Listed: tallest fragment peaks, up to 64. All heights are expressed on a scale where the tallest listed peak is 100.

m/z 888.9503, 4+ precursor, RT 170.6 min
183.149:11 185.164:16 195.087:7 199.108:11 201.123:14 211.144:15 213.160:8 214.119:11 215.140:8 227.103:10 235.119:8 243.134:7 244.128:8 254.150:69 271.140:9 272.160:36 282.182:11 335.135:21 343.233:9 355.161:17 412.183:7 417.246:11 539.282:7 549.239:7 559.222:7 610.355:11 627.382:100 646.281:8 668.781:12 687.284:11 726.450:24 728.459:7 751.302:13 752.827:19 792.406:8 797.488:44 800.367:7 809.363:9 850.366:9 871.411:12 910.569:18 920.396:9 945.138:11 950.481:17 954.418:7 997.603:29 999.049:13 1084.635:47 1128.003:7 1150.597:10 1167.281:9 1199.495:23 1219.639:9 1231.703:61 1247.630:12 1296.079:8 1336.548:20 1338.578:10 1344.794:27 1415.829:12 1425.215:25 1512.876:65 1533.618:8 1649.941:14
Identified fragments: 417.246 y3 +IER; 627.382 y5 +PI; 726.450 y6 +V; 797.488 y7 +A; 910.569 y8 +L; 997.603 y9 +S; 1084.635 y10 +S; 1231.703 y11 +F; 1344.794 y12 +I; 1415.829 y13 +A; 1512.876 y14 +P; 1649.941 y15 +H; 1150.597 y21²⁺; 1247.630 y23²⁺ +GH; 272.160 b3 +ASI; 610.355 y5-NH3; 254.150 b3-H2O; 183.149 internal-PI-CO; 185.164 internal-IV-CO; 195.087 internal-GH; 199.108 internal-PE-CO; 201.123 internal-SI; 211.144 internal-PI; 213.160 internal-IV; 214.119 internal-VN; 215.140 internal-IE-CO; 227.103 internal-PE; 235.119 internal-HP; 243.134 internal-IE; 271.140 internal-VNG; 282.182 internal-PAI; 335.135 internal-NGY; 355.161 internal-PEQ; 412.183 internal-PEQG; 549.239 internal-PEQGH
Peptide candidates:
1. ASIVNGYPEQGHSDVSFDHPAIFSSLAVPIIER [probable, 90%]
Share of listed intensity explained: 71%; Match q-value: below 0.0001; Measured neutral mass: 3551.772 Da

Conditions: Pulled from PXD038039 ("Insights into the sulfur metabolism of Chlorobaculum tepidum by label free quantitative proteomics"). The sample was prepared from Chlorobaculum tepidum TLS. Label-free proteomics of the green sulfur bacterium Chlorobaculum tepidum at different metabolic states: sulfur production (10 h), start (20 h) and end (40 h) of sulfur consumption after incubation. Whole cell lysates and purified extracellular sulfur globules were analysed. Experimental condition: material: whole cell lysate; time: 20 hours post incubation. Peptides were produced with trypsin as the protease. Ions fragmented via HCD.